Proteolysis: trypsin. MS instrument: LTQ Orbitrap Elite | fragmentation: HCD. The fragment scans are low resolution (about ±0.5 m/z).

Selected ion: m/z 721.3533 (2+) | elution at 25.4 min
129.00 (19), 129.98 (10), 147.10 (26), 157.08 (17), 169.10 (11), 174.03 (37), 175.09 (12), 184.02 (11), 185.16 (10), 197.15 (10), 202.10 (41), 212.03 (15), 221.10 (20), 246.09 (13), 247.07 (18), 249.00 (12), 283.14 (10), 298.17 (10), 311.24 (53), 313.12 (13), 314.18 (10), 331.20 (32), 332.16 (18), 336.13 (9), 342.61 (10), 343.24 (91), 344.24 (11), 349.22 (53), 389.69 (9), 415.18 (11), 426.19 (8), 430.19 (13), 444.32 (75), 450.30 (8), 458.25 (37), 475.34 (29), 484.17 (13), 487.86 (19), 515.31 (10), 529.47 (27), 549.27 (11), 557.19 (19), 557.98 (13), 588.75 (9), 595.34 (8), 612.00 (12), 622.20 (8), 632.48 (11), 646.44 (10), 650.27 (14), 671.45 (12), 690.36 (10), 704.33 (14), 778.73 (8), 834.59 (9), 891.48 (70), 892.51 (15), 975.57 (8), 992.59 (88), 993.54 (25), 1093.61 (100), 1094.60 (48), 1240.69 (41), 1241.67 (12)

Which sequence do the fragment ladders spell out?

The precursor m/z of 721.3533 at charge 2+ translates to a neutral mass of 1440.692 Da.

y fragments, read from the C-terminus, starting with one water and one proton (19.018):
y1 147.10: +128.08 = K/Q
y2 246.09: +98.99 = V
y3 343.24: +97.15 = P
y4 444.32: +101.08 = T
y6 671.45: +227.13 = a gap that could be A + R, or K/Q + V, or L/I + N
y7 834.59: +163.14 = a mass that would fit Y
y8 891.48: +56.89 = G
y9 992.59: +101.11 = T
y10 1093.61: +101.02 = T
y11 1240.69: +147.08 = F
MH+ - last y ion: 201.01 = a gap that could be N + S

b ions, from the N-terminus, starting at a proton (1.007):
b2 202.10: +201.09 = a gap that could be N + S
b3 349.22: +147.12 = F
b4 450.30: +101.08 = T

That gives <201.09>FTTG<163.14><227.13>TPV(K/Q); these steps do not settle the rest.

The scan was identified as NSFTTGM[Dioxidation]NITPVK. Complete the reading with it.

The gap of 201.09 is NS, calculated 201.075.
The gap of 163.14 is M[Dioxidation], calculated 163.030.
The gap of 227.13 is NI, calculated 227.127.
Total: 1440.692 Da calculated, 1440.692 Da from the precursor.

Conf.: 90%
Annotated peaks: y1 at 147.10, a2 at 174.03, b2-18 at 184.02, b2 at 202.10, y2 at 246.09, b3-18 at 331.20, y3 at 343.24, b3 at 349.22, y4 at 444.32, b4 at 450.30, y6 at 671.45, y7 at 834.59, y8 at 891.48, y8 isotope at 892.51, y9 at 992.59, y9 isotope at 993.54, y10 at 1093.61, y10 isotope at 1094.60, y11 at 1240.69, y11 isotope at 1241.67